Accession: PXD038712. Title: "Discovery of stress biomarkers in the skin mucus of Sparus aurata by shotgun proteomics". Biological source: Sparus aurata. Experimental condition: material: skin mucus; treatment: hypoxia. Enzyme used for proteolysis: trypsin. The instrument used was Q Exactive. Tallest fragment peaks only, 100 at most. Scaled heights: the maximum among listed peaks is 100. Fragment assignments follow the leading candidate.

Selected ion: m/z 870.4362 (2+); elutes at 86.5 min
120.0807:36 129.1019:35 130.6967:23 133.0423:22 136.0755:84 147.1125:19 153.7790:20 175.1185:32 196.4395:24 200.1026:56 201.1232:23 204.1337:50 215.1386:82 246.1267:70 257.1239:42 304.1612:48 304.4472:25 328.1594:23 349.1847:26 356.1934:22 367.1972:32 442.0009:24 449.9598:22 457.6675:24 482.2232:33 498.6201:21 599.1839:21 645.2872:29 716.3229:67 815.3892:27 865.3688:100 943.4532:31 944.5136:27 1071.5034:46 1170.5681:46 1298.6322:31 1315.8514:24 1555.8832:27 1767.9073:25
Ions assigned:
  147.1125 y(1)+
  204.1337 y(2)+
  367.1972 y(3)+
  482.2232 y(4)+
  645.2872 y(5)+
  716.3229 y(6)+
  815.3892 y(7)+
  943.4532 y(8)+
  1071.5034 y(9)+
  1170.5681 y(10)+
  1298.6322 y(11)+
  129.1019 y(1)-H2O+
  349.1847 y(3)-H2O+
  215.1386 a(2)+
  200.1026 AQ internal
  257.1239 QQ internal
  328.1594 AQQ internal
  356.1934 QQV internal
  136.0755 immonium Y
Interpretation: ELAQQVQQVAYDYGK, 0.99
Mods: none; Formula: C77H118N20O26; Intensity explained: 55%; Bonds covered: 11 of 14; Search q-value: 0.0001; Observed mass: 1738.858 Da; Order taken from the database: E1-Q4